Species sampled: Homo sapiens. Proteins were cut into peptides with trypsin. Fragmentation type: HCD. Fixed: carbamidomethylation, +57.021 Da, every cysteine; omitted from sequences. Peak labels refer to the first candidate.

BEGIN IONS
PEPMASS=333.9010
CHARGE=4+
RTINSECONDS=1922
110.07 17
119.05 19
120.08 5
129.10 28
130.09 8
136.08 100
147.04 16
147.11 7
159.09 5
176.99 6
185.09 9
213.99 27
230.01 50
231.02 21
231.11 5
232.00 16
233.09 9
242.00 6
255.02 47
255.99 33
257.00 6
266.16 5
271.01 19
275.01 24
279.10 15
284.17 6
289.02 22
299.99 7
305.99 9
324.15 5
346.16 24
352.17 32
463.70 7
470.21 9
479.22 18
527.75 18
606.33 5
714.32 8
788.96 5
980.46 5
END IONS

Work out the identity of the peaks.
Imm-H 110.07
y1-H2O 129.10
y1-NH3 130.09
Imm-Y 136.08
y1 147.11
Imm-W 159.09
y2-H2O 266.16
b2 279.10
y2 284.17
y8^3 352.17
y7-H2O^2 470.21
y7^2 479.22
y8^2 527.75
y5 714.32

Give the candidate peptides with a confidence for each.
1. YDPDKDEWHK (0.99)

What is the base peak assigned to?
m/z: 136.08 | Ion: Imm-Y | Description: the immonium ion of tyrosine

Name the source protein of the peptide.
Kelch-like protein 13 (KLHL13, Q9P2N7), residues 609 to 618.

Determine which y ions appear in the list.
y1, y2, y5, y7 and y8.

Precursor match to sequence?
Taking 333.9018 as the calculated m/z, the error equals -2.5 ppm.